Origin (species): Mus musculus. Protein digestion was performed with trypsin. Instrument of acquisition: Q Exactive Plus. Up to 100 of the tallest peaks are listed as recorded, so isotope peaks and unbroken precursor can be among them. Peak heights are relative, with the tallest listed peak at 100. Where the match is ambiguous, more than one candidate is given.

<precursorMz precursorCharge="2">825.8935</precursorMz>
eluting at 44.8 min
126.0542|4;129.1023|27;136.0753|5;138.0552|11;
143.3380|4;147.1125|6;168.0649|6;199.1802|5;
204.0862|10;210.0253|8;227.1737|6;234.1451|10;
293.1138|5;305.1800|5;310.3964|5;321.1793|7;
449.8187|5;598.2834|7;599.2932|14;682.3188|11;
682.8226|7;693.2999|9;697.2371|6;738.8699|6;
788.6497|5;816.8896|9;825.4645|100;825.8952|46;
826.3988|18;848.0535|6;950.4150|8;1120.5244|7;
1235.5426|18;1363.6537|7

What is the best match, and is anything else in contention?
SSIKDGLQENEESSK, probability 99%

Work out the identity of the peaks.
129.1023  y(1)-18
147.1125  y(1)
234.1451  y(2)
321.1793  y(3)
682.3188  y(12)^2+
682.8226  y(12)^2+ isotope
693.2999  y(6)
738.8699  y(13)^2+
816.8896  precursor-18^2+
825.8952  precursor^2+
826.3988  precursor^2+ isotope
950.4150  y(8)
1120.5244  y(10)
1235.5426  y(11)
1363.6537  y(12)

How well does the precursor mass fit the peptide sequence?
The m/z should be 825.8945 in theory, so the error is -1.2 ppm.

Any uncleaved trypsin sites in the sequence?
1, located after K4.

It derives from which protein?
Centrosomal protein of 162 kDa (Cep162, Q6ZQ06), residues 325 to 339 (shared; other genes: 1).

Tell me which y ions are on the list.
y1, y2, y3, y6, y8, y10, y11, y12 and y13.